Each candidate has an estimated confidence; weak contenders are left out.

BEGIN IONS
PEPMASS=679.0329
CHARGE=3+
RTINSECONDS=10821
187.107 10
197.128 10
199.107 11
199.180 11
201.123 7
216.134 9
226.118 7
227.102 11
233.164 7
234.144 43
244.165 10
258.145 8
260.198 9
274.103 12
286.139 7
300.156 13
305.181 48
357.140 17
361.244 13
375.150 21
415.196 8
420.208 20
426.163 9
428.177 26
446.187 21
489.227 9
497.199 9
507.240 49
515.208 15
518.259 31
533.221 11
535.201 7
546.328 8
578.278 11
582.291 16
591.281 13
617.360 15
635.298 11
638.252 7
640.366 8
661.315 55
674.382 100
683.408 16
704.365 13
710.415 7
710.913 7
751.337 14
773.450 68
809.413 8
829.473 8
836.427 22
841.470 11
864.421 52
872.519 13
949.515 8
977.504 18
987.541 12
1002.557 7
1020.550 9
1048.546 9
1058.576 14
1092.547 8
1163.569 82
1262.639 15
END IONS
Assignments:
  260.20 y(2) +LK
  361.24 y(3) +T
  546.33 y(5) +NA
  617.36 y(6) +A
  674.38 y(7) +G
  773.45 y(8) +V
  872.52 y(9) +V
  987.54 y(10) +D
  1058.58 y(11) +A
  226.12 b(3) +AGP
  638.25 b(6) +E(na)NF
  751.34 b(7) +L
  864.42 b(8) +L
  977.50 b(9) +L
  1048.55 b(10) +A
  1163.57 b(11) +D
  1262.64 b(12) +V
  836.43 a(8)
  949.52 a(9)
  1020.55 a(10)
  286.14 internal ADV
  300.16 internal LAD
Suggested sequence: AGPENFLLLADVVGANATLK with a sodium ion in place of a proton (+21.982 Da) (unlocalised) (confidence 0.90)
Protein's organism: Chlorobaculum tepidum; Observed mass: 2034.077 Da

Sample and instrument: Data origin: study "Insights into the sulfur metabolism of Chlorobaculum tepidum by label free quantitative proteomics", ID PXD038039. The sample material stems from Chlorobaculum tepidum TLS. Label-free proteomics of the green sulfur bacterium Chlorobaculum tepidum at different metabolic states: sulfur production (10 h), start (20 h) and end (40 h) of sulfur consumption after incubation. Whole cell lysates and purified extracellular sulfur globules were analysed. Sample details: material: whole cell lysate; time: 20 hours post incubation. For digestion, trypsin was used. MS/MS fragmentation: HCD.